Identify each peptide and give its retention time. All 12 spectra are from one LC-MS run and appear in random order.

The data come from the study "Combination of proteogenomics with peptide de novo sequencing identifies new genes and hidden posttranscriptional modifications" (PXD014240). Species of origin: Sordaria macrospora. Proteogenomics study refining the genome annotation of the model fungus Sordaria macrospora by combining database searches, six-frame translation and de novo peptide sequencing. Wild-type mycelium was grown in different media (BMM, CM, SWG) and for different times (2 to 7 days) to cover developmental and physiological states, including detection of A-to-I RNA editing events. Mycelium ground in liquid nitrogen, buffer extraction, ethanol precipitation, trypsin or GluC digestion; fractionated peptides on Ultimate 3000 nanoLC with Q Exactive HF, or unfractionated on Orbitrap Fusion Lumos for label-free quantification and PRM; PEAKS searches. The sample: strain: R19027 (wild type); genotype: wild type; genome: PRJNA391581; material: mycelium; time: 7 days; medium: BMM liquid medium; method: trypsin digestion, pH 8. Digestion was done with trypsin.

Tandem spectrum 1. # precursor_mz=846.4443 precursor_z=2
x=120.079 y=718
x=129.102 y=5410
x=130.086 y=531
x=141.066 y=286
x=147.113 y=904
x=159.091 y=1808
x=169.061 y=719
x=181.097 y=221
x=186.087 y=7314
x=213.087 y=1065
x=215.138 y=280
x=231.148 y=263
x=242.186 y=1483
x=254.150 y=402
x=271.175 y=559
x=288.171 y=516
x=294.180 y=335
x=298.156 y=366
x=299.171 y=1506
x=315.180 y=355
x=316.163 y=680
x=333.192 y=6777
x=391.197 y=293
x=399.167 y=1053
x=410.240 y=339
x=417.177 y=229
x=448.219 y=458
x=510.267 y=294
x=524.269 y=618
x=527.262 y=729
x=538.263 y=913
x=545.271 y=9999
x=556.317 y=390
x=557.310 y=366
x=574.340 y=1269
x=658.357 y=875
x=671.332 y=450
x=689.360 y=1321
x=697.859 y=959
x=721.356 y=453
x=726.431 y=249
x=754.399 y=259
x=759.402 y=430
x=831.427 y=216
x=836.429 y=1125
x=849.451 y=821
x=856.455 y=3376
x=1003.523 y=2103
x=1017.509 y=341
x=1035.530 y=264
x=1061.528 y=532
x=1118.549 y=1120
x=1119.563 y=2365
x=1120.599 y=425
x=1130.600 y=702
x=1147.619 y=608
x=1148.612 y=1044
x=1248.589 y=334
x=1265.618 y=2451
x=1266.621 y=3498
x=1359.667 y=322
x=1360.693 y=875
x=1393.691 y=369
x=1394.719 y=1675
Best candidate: ANIKFDFPTLPDWK (near certain)
Fragment assignments: {"y4": 545.271, "b2": 186.087, "y2": 333.192, "y1-H2O": 129.102, "y10 isotope": 1266.621, "y7": 856.455, "y10": 1265.618, "y8": 1003.523, "W immonium": 159.091, "b3": 299.171, "int. IK": 242.186, "b6": 689.360, "b7": 836.429, "y9": 1118.549, "int. PD": 213.087, "int. PDW": 399.167, "int. KFDF": 538.263, "y1": 147.113, "y5": 658.357, "y4-H2O": 527.262, "b2-NH3": 169.061, "F immonium": 120.079, "y2-NH3": 316.163, "int. PTLPD": 524.269, "b10": 1147.619, "a3": 271.175, "y1-NH3": 130.086, "y3": 448.219, "y6": 759.402, "b5-NH3": 557.310, "y2-H2O": 315.180, "b9-NH3": 1017.509, "b4-NH3": 410.240, "y10-NH3": 1248.589, "int. KFD": 391.197, "int. TL": 215.138}
Recorded at 74.6 min

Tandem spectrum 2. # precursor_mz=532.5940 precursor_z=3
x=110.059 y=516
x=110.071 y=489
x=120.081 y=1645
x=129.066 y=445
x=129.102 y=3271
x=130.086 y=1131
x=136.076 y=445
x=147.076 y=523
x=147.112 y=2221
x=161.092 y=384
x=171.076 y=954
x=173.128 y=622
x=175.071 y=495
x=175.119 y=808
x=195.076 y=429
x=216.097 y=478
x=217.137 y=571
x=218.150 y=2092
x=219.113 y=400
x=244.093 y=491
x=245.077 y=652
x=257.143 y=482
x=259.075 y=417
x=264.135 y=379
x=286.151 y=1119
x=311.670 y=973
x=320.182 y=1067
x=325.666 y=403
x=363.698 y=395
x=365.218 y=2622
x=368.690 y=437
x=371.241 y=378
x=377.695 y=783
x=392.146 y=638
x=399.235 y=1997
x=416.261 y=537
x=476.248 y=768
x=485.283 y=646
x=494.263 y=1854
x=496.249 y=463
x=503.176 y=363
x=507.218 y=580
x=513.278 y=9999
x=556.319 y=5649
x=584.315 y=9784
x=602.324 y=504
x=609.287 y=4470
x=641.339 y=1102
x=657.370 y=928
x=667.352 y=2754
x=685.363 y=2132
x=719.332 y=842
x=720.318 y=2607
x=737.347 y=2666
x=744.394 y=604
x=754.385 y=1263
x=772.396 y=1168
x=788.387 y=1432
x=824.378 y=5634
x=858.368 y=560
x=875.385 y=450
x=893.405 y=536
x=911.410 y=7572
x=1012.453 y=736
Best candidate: RELNATSSQDEFAK (near certain)
Fragment assignments: {"b4": 513.278, "b5": 584.315, "y8": 911.410, "a5": 556.319, "y7": 824.378, "y5": 609.287, "y1-H2O": 129.102, "b6-H2O": 667.352, "y6": 737.347, "y3": 365.218, "y6-NH3": 720.318, "y1": 147.112, "b6": 685.363, "y2": 218.150, "b3": 399.235, "y4": 494.263, "F immonium": 120.081, "b7-H2O": 754.385, "b7": 772.396, "y1-NH3": 130.086, "b2": 286.151, "a6": 657.370, "y6-H2O": 719.332, "b7-H2O(2+)": 377.695, "y4-H2O": 476.248, "y9": 1012.453, "int. DE": 245.077, "a4": 485.283, "int. DEF": 392.146, "y8-H2O": 893.405, "int. SS-CO": 147.076, "int. SS": 175.071, "int. QD": 244.093, "b4(2+)": 257.143, "int. SQ": 216.097, "b4-NH3": 496.249, "int. FA": 219.113, "a3": 371.241}
Recorded at 14.2 min

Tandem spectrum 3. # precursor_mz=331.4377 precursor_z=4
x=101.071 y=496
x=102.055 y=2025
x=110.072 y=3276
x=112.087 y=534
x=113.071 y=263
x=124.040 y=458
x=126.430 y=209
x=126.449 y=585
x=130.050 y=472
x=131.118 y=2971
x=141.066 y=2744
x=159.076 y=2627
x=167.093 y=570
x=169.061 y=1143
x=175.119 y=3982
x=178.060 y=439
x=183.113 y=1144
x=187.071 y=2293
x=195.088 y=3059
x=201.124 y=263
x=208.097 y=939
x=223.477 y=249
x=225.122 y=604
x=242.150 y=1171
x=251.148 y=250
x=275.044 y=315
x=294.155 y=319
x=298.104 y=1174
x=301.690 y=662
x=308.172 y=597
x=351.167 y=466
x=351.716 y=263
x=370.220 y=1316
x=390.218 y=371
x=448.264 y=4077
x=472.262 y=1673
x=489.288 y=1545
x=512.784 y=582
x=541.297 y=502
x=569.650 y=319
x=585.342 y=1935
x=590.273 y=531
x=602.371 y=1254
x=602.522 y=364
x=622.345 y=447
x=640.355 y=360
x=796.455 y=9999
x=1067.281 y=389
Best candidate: LQGEVGHLGTRR (near certain)
Fragment assignments: {"y7": 796.455, "y8(2+)": 448.264, "y1": 175.119, "H immonium": 110.072, "int. GH": 195.088, "int. GT-H2O": 141.066, "int. GT": 159.076, "int. GE": 187.071, "E immonium": 102.055, "y5-NH3": 585.342, "y4-NH3": 472.262, "y4": 489.288, "y6(2+)": 370.220, "y5": 602.371, "b2": 242.150, "int. GE-H2O": 169.061, "y5(2+)": 301.690, "b2-NH3": 225.122, "int. GHL": 308.172, "y9(2+)": 512.784, "int. GH-CO": 167.093, "R-NH3 immonium": 112.087, "y10(2+)": 541.297, "Q immonium": 101.071, "y7-NH3(2+)": 390.218, "int. VGH": 294.155, "int. HL": 251.148}
Recorded at 7.0 min

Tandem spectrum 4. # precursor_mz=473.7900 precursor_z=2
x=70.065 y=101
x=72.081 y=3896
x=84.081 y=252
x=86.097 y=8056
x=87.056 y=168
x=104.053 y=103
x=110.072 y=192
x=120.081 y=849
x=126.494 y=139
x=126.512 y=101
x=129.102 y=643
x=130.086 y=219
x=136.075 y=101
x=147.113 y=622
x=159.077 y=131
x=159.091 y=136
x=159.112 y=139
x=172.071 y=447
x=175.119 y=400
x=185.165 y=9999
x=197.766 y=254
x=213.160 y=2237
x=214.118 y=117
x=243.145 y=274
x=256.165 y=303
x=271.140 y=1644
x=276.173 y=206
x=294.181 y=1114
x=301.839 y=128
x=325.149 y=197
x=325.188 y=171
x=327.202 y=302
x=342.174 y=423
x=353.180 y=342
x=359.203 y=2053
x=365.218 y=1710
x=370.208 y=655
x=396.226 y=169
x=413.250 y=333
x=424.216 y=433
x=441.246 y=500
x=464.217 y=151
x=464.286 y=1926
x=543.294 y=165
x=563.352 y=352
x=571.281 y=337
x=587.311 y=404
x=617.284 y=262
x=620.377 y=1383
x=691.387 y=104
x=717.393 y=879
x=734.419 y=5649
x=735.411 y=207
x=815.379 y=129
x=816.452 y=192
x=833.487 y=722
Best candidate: LVNGVVAFK (near certain)
Fragment assignments: {"a2": 185.165, "L/I immonium": 86.097, "y7": 734.419, "V immonium": 72.081, "b2": 213.160, "y7-NH3(2+)": 359.203, "y4": 464.286, "y3": 365.218, "int. VNG": 271.140, "y6": 620.377, "y2": 294.181, "y7-NH3": 717.393, "F immonium": 120.081, "y8": 833.487, "int. VNGV": 370.208, "y1-H2O": 129.102, "y1": 147.113, "int. NG": 172.071, "y5": 563.352, "int. GVV": 256.165, "b3": 327.202, "K-NH3 immonium": 84.081, "y1-NH3": 130.086, "y2-H2O": 276.173, "N immonium": 87.056, "int. VN": 214.118}
Recorded at 40.0 min

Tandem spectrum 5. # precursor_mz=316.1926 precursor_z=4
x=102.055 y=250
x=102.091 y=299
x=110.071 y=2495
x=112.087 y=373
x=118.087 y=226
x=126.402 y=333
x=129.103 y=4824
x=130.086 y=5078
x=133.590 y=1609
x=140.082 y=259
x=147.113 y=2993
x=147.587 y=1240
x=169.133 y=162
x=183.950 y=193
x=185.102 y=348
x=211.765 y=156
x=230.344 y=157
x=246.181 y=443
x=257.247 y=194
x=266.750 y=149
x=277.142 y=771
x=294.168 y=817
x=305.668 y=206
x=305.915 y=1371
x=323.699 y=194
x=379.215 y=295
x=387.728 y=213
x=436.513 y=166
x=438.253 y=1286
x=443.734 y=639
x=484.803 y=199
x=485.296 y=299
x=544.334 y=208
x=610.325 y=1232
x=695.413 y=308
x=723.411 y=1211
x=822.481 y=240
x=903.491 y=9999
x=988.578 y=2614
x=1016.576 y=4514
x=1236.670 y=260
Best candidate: HRPVRQELVK (near certain)
Fragment assignments: {"b7": 903.491, "y1-NH3": 130.086, "y1-H2O": 129.103, "b8": 1016.576, "y1": 147.113, "a8": 988.578, "H immonium": 110.071, "b2(2+)": 147.587, "int. PVRQEL": 723.411, "b2": 294.168, "b2-NH3": 277.142, "b7-NH3(2+)": 443.734, "y2": 246.181, "R-NH3 immonium": 112.087, "b6-NH3(2+)": 379.215, "E immonium": 102.055, "b6(2+)": 387.728, "y8(2+)": 484.803, "b5(2+)": 323.699}
Recorded at 3.2 min

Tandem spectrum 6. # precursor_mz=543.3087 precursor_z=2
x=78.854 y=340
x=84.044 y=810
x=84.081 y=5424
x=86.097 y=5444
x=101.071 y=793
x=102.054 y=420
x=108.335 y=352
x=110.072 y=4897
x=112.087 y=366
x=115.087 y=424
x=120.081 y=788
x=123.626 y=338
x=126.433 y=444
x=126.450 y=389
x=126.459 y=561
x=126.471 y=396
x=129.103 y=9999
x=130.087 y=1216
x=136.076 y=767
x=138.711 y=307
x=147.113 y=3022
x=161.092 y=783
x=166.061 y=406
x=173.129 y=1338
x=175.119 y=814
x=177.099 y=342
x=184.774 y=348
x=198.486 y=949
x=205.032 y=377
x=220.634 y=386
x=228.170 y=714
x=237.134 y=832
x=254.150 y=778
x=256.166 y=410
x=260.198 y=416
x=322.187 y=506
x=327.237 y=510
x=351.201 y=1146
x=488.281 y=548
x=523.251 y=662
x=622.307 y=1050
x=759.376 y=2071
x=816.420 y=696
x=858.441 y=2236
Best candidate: VKVHVGDGFK (near certain)
Fragment assignments: {"y1-H2O": 129.103, "K-NH3 immonium": 84.081, "H immonium": 110.072, "y1": 147.113, "y8": 858.441, "y7": 759.376, "y1-NH3": 130.087, "y3": 351.201, "y6": 622.307, "F immonium": 120.081, "b2": 228.170, "y5": 523.251, "b3": 327.237}
Recorded at 9.6 min

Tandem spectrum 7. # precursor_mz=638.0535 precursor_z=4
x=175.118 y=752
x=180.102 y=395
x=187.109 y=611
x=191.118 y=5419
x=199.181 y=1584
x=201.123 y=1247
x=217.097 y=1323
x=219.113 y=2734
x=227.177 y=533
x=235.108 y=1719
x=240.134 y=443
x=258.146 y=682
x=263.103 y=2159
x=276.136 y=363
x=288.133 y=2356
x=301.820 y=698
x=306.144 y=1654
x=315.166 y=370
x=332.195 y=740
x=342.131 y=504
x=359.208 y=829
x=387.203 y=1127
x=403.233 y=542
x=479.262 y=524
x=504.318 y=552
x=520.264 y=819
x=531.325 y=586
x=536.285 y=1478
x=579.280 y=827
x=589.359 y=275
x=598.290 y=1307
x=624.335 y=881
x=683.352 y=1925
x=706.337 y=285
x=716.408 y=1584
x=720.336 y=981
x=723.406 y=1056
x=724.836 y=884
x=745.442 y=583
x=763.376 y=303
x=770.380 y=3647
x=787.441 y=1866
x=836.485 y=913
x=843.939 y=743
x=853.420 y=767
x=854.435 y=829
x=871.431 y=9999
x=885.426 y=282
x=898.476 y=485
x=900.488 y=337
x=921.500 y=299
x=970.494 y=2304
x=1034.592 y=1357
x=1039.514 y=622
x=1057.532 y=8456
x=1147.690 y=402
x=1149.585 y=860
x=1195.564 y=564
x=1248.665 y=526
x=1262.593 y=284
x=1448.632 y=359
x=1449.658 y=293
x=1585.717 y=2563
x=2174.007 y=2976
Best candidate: FDLGSLM(ox)ALHGESGSDEAGQKVER (near certain)
Fragment assignments: {"y21": 2174.007, "y15": 1585.717, "b2": 263.103, "y7": 787.441, "a2": 235.108, "y6": 716.408, "y14(2+)": 724.836, "y11-H2O(2+)": 579.280, "y1": 175.118, "int. LGS": 258.146, "y4": 531.325, "y3": 403.233, "y8-H2O": 898.476, "int. LGS-H2O": 240.134, "b9-CH4SO": 900.488, "y20(3+)": 706.337, "y12": 1262.593, "y17(2+)": 885.426}
Probable second peptide in the scan: AFSVTSFGFGQK, 2+, precursor 638.32. Ions: b2 219.113, b3 306.144, y3 332.195, y4 479.262, y5 536.285, y6 683.352, y7 770.380, y8 871.431, y9 970.494, y10 1057.532
Recorded at 60.1 min

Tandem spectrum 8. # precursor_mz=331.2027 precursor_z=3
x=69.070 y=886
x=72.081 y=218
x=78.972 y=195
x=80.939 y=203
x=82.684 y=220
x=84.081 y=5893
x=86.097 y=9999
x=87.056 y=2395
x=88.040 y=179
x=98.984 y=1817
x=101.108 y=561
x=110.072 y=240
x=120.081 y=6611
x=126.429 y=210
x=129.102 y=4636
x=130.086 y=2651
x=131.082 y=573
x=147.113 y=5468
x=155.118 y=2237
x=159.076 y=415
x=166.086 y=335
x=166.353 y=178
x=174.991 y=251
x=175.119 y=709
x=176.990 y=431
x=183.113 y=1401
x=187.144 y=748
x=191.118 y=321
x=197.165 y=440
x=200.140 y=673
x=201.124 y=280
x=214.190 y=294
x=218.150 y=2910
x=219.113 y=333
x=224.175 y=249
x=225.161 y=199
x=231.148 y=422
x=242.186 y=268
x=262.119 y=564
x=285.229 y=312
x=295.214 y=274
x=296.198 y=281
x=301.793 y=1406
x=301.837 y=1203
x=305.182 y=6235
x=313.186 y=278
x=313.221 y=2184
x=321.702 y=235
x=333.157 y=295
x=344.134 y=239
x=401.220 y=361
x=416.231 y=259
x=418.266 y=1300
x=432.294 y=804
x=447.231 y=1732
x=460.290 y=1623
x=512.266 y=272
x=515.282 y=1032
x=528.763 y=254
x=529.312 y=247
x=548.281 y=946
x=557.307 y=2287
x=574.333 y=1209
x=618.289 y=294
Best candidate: KIAFNISAK (near certain)
Fragment assignments: {"L/I immonium": 86.097, "F immonium": 120.081, "y3": 305.182, "K-NH3 immonium": 84.081, "y1": 147.113, "y1-H2O": 129.102, "y2": 218.150, "y1-NH3": 130.086, "N immonium": 87.056, "b5-NH3": 557.307, "b3": 313.221, "b4": 460.290, "y4": 418.266, "b5": 574.333, "y5-NH3": 515.282, "a4": 432.294, "y2-H2O": 200.140, "int. SA-CO": 131.082, "int. FN": 262.119, "a1": 101.108, "int. SA": 159.076, "int. AF": 219.113, "int. AF-CO": 191.118, "a3": 285.229, "int. AFN": 333.157, "a2": 214.190, "b3-NH3": 296.198, "y2-NH3": 201.124, "b3-H2O": 295.214, "b2": 242.186, "b2-H2O": 224.175, "b2-NH3": 225.161}
Recorded at 24.8 min

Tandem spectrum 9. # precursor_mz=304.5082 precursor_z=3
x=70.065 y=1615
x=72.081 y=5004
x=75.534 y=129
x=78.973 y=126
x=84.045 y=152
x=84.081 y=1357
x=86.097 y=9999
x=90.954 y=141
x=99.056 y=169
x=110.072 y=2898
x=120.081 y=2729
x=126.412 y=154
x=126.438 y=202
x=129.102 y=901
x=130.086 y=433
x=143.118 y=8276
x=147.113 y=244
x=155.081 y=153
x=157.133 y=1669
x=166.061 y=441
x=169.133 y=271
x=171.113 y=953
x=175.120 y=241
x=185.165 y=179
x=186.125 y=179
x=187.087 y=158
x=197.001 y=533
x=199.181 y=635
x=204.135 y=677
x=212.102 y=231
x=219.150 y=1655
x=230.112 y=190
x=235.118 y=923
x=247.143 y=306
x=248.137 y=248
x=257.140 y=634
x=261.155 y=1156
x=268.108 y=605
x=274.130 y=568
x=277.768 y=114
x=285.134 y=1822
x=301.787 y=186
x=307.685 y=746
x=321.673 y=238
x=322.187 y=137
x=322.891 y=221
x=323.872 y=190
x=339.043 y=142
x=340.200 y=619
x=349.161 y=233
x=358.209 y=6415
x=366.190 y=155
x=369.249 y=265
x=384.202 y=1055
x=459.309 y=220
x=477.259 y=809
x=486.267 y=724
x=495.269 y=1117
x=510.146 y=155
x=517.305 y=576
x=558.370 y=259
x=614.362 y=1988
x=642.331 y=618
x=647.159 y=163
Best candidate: GLVFHPGGK (near certain)
Fragment assignments: {"L/I immonium": 86.097, "a2": 143.118, "y4": 358.209, "V immonium": 72.081, "H immonium": 110.072, "F immonium": 120.081, "int. FH": 285.134, "int. VF-CO": 219.150, "P immonium": 70.065, "K-NH3 immonium": 84.081, "y3": 261.155, "y5": 495.269, "int. VFH": 384.202, "b2": 171.113, "int. HP": 235.118, "y1-H2O": 129.102, "y2": 204.135, "int. FH-CO": 257.140, "y4-H2O": 340.200, "y6": 642.331, "y1-NH3": 130.086, "int. VF": 247.143, "y5(2+)": 248.137, "y1": 147.113, "y6(2+)": 321.673, "int. HPGG": 349.161, "int. PGG": 212.102, "y2-H2O": 186.125, "int. PG": 155.081}
Recorded at 16.2 min

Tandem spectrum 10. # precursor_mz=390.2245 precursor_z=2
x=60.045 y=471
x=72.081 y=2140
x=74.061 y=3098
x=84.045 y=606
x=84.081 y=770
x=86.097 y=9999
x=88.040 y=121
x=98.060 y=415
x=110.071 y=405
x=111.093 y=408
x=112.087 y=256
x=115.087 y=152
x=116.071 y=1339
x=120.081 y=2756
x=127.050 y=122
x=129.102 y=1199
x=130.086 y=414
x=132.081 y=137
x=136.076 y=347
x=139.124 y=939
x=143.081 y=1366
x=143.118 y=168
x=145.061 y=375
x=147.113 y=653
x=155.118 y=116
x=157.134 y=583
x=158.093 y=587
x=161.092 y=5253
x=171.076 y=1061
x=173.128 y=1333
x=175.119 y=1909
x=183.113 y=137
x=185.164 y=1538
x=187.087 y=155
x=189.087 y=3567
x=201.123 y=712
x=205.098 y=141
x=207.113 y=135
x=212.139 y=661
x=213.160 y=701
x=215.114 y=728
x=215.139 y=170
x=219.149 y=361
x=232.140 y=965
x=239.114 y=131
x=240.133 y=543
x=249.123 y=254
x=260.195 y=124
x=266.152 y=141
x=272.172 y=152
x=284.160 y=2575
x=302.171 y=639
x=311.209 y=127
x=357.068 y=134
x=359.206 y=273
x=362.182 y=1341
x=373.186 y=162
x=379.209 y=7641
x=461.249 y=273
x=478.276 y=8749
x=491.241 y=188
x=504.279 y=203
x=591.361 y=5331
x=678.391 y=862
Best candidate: TSLVFGR (near certain)
Fragment assignments: {"L/I immonium": 86.097, "y4": 478.276, "y3": 379.209, "y5": 591.361, "a2": 161.092, "b2": 189.087, "a1": 74.061, "F immonium": 120.081, "b3-H2O": 284.160, "V immonium": 72.081, "y1": 175.119, "int. LV-CO": 185.164, "y3-NH3": 362.182, "int. SL-CO": 173.128, "b2-H2O": 171.076, "y2": 232.140, "y6": 678.391, "y2-NH3": 215.114, "int. SL": 201.123, "int. LV": 213.160, "b3": 302.171, "y1-NH3": 158.093, "S immonium": 60.045, "y4-NH3": 461.249, "R-NH3 immonium": 112.087, "int. FG": 205.098, "int. SL-H2O": 183.113}
Recorded at 30.3 min

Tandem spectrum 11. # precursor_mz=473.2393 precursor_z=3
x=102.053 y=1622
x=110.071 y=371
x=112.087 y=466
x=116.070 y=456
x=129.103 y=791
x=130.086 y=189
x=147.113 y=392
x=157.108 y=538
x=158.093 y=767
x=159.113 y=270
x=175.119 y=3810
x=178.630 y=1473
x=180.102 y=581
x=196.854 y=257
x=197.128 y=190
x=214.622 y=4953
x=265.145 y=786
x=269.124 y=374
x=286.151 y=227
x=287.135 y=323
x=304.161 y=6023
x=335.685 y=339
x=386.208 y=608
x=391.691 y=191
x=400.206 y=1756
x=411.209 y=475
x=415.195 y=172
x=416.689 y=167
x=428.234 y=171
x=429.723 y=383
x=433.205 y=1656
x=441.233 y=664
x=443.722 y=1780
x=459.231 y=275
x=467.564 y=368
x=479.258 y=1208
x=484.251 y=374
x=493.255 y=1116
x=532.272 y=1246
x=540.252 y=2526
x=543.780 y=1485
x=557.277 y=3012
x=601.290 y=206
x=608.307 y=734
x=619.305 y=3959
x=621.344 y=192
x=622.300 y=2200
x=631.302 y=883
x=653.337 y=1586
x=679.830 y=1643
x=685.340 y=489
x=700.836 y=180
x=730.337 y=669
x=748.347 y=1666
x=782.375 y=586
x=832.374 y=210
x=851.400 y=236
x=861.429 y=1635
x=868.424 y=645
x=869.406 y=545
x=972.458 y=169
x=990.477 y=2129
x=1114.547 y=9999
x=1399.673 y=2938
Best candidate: RRDELESVEER (near certain)
Fragment assignments: {"b9": 1114.547, "y2": 304.161, "b3(2+)": 214.622, "y5": 619.305, "y1": 175.119, "b4": 557.277, "b4-NH3": 540.252, "b10(2+)": 622.300, "y8": 990.477, "b7(2+)": 443.722, "b6(2+)": 400.206, "y6": 748.347, "y3": 433.205, "y7": 861.429, "b5-NH3": 653.337, "y4": 532.272, "b8(2+)": 493.255, "y10(2+)": 631.302, "y1-NH3": 158.093, "y6-H2O": 730.337, "b7-H2O": 868.424, "b6-NH3": 782.375, "b7-NH3": 869.406, "b2(2+)": 157.108, "b3-NH3": 411.209, "R-NH3 immonium": 112.087, "b8-H2O(2+)": 484.251, "precursor-NH3(3+)": 467.564, "b5(2+)": 335.685, "y2-NH3": 287.135, "y2-H2O": 286.151, "y5-H2O": 601.290, "b6-NH3(2+)": 391.691, "y3-H2O": 415.195, "b3": 428.234, "y8-H2O": 972.458}
Recorded at 7.7 min

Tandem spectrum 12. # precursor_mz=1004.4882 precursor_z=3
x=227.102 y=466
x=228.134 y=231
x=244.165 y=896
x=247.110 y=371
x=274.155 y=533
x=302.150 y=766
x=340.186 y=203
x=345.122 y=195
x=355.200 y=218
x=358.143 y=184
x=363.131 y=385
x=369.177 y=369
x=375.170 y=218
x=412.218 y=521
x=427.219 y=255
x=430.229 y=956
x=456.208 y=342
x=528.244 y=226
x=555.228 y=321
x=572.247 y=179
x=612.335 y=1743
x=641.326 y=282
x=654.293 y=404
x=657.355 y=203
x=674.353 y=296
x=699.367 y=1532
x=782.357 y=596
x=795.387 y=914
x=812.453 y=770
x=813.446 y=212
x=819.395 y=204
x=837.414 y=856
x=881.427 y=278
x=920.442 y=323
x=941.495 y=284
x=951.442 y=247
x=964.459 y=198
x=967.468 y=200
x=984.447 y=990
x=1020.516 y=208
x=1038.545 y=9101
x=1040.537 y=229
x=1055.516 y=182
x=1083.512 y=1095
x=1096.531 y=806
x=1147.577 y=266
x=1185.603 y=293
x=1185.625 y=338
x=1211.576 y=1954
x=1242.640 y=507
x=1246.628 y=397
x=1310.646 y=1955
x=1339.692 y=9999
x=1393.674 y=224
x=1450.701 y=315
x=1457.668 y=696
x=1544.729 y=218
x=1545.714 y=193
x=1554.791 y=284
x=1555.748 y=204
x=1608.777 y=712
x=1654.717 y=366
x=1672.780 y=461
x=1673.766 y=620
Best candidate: KAETPFYM(ox)VQVM(ox)SQPGFPEISPAAEPK (near certain)
Fragment assignments: {"y13": 1339.692, "y10": 1038.545, "b11": 1310.646, "b10": 1211.576, "y6": 612.335, "y7": 699.367, "b9": 1083.512, "b8": 984.447, "b4": 430.229, "y2": 244.165, "b7": 837.414, "y8": 812.453, "int. PGF": 302.150, "b14-CH4SO": 1608.777, "b12": 1457.668, "int. PFYM(ox)VQ": 782.357, "b4-H2O": 412.218, "y12": 1242.640, "int. PE": 227.102, "b14": 1672.780, "int. PFYM(ox)V": 654.293, "int. M(ox)SQ": 363.131, "int. M(ox)V": 247.110, "int. PAAE": 369.177, "y11": 1185.625, "int. PFYM(ox)": 555.228, "b6": 674.353, "y9": 941.495, "y15": 1554.791, "int. PGFPEI": 641.326, "b10-CH4SO": 1147.577, "y4-NH3": 427.219, "int. VQ": 228.134, "int. PGFPE": 528.244, "b12-CH4SO": 1393.674, "y3-H2O": 355.200, "int. M(ox)VQ": 375.170, "b13": 1544.729, "b7-H2O": 819.395, "int. PEI": 340.186, "int. M(ox)SQ-H2O": 345.122}
Recorded at 67.1 min